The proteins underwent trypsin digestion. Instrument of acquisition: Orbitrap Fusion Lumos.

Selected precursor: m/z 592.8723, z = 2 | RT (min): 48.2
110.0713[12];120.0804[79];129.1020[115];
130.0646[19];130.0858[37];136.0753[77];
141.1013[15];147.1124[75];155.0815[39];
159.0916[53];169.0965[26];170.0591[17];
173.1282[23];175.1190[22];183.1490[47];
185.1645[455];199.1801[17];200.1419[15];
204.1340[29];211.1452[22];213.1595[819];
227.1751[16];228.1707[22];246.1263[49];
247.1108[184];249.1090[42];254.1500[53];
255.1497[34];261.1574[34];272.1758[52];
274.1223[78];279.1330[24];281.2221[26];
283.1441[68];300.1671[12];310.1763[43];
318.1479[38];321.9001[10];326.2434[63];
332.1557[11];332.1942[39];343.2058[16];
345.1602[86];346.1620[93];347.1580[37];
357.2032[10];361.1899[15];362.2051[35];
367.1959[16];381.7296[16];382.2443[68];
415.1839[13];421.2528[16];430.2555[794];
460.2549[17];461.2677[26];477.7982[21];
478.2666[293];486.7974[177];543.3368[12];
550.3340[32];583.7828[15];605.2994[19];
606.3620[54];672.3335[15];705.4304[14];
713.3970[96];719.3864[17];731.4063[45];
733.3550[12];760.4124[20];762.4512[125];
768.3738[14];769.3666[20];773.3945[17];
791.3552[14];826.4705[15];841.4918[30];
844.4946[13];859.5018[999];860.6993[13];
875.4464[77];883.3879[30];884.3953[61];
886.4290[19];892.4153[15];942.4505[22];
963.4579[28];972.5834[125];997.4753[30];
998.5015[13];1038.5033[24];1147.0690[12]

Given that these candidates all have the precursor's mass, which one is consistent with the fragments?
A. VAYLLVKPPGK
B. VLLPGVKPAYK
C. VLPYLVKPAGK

Answer: B
Matches (b and y ions) = 3 for A, 14 for B and 6 for C.

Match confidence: confident, 99%
Peaks accounted for:
129.1020 y1-H2O+
130.0858 y1-NH3+
136.0753 imm(Y)
141.1013 internal PA-CO
147.1124 y1+
155.0815 internal PG
169.0965 internal PA
183.1490 internal LP-CO
185.1645 a2+
199.1801 internal LL-CO
211.1452 internal LP
213.1595 b2+
227.1751 internal LL
228.1707 internal VK
254.1500 internal PGV
310.1763 y2+
326.2434 b3+
381.7296 y7++
382.2443 internal PGVK
430.2555 y8++
460.2549 y4-H2O+
478.2666 y4+
486.7974 y9++
543.3368 y10++
550.3340 internal PGVKPA
606.3620 y5+
705.4304 y6+
762.4512 y7+
859.5018 y8+
972.5834 y9+